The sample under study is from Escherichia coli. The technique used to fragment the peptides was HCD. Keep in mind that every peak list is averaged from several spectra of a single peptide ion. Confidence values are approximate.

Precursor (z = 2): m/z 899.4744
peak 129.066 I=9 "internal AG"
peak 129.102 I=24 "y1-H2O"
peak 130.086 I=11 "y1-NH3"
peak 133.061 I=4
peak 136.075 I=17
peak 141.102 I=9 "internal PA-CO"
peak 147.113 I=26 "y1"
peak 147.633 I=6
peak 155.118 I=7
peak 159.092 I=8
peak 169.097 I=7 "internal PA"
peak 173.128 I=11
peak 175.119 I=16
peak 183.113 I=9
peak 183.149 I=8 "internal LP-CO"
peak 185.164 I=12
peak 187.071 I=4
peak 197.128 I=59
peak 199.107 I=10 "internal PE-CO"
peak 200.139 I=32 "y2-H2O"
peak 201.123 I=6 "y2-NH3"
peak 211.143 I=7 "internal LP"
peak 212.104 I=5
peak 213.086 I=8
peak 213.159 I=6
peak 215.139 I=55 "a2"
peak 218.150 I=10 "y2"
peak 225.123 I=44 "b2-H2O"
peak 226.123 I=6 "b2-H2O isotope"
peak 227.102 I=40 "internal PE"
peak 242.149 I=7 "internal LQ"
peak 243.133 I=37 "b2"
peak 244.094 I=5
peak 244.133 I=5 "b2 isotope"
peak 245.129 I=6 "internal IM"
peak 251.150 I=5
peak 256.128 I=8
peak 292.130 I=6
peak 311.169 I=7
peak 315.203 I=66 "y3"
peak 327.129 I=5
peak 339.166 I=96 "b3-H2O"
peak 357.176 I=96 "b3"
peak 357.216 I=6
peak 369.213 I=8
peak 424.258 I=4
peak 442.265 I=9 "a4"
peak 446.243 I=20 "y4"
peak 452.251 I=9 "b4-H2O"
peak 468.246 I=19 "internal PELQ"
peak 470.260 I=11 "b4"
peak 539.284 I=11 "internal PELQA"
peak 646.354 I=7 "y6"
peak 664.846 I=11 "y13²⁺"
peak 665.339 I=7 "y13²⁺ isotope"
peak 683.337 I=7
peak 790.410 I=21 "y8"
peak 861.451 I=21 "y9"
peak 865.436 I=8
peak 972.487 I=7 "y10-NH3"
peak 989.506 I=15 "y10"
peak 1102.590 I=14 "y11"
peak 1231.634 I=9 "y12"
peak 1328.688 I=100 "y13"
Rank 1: EINLPELQAGSSIMPAK (confident)
PTMs: none | Theoretical neutral mass: 1796.9342 Da | Bond coverage: 13 of 16 | Protein's organism: Escherichia coli